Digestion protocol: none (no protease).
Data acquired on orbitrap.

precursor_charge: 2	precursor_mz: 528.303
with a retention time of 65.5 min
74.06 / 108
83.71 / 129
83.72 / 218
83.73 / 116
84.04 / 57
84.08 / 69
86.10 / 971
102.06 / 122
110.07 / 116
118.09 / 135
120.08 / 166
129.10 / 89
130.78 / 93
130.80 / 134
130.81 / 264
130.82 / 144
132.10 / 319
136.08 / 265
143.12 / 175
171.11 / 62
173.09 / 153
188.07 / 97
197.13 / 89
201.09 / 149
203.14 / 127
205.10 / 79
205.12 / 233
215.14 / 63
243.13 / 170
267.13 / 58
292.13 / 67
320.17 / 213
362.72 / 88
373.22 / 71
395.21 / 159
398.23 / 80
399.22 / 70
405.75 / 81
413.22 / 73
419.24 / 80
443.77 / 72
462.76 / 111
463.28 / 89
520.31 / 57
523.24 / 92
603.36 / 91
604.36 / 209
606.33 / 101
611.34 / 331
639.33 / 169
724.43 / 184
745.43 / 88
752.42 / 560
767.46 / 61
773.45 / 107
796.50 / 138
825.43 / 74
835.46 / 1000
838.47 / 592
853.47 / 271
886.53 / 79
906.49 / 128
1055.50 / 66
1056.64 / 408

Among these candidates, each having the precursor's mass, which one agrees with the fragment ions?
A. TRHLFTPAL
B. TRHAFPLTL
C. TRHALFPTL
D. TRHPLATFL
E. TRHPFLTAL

The answer is E, TRHPFLTAL.

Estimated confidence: very high, 99%
Peak identities:
- a1, 74.06
- imm(L/I), 86.10
- imm(H), 110.07
- imm(F), 120.08
- y1, 132.10
- internal TA, 173.09
- internal LT-H2O, 197.13
- y2, 203.14
- internal LT, 215.14
- b5++, 320.17
- b3, 395.21
- b8++, 462.76
- a5, 611.34
- b5, 639.33
- a6, 724.43
- b6, 752.42
- b7-H2O, 835.46
- b7, 853.47
- b8-H2O, 906.49